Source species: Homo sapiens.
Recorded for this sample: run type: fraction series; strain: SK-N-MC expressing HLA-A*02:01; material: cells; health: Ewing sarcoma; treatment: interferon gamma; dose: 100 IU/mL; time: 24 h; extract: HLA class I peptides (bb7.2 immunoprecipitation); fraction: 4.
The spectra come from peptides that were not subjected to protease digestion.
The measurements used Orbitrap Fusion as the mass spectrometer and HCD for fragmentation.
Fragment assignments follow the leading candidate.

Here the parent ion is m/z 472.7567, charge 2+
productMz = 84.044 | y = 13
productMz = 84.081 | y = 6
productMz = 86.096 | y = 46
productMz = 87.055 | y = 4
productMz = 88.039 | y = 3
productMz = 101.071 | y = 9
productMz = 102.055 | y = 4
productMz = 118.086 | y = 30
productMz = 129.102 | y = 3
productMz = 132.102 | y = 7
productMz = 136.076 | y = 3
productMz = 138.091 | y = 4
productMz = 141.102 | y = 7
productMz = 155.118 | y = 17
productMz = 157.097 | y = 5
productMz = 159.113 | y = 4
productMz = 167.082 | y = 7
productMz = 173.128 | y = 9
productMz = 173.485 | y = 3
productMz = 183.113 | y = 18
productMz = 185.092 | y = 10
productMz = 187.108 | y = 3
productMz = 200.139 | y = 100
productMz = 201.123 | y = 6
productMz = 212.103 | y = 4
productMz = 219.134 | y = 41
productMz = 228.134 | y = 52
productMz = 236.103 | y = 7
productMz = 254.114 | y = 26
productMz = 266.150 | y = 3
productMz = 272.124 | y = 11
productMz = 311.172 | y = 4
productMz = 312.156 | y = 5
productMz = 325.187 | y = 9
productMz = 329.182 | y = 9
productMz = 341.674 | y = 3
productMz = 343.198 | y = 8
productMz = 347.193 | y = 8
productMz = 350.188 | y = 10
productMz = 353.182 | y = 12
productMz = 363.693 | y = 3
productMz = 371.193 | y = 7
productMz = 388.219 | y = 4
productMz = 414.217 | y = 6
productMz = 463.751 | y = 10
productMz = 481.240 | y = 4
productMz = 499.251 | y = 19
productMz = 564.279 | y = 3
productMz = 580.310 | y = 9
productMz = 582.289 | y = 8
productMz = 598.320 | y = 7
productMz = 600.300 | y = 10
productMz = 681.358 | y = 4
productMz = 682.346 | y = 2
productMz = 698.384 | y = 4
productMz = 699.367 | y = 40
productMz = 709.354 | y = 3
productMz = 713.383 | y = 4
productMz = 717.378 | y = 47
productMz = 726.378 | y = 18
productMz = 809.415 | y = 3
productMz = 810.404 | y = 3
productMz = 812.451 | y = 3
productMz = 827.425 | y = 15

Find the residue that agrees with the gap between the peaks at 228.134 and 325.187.
The gap equals 97.053 and corresponds to proline (P), which has a residue mass of 97.053.

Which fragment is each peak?
84.044 is imm. Q-NH3, 86.096 is imm. L/I, 87.055 is a1, 101.071 is imm. Q, 118.086 is y1, 157.097 is PS-CO internal, 159.113 is SV-CO internal, 167.082 is PS-H2O internal, 185.092 is PS internal, 187.108 is SV internal, 200.139 is a2, 201.123 is y2-H2O, 219.134 is y2, 228.134 is b2, 254.114 is PSS-H2O internal, 272.124 is PSS internal, 325.187 is b3, 329.182 is y3-H2O, 347.193 is y3, 371.193 is PSSV internal, 463.751 is precursor-H2O++, 481.240 is b5-H2O, 499.251 is b5, 580.310 is b6-H2O, 598.320 is b6, 600.300 is PSSVQT internal, 698.384 is a7, 699.367 is y7-H2O, 709.354 is b7-NH3, 717.378 is y7, 726.378 is b7, 809.415 is b8-H2O, 810.404 is b8-NH3, 812.451 is y8-H2O, 827.425 is b8

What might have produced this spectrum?
1. NLPSSVQTV (secure, 99%)

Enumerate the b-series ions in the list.
b2, b3, b5, b6, b7 and b8.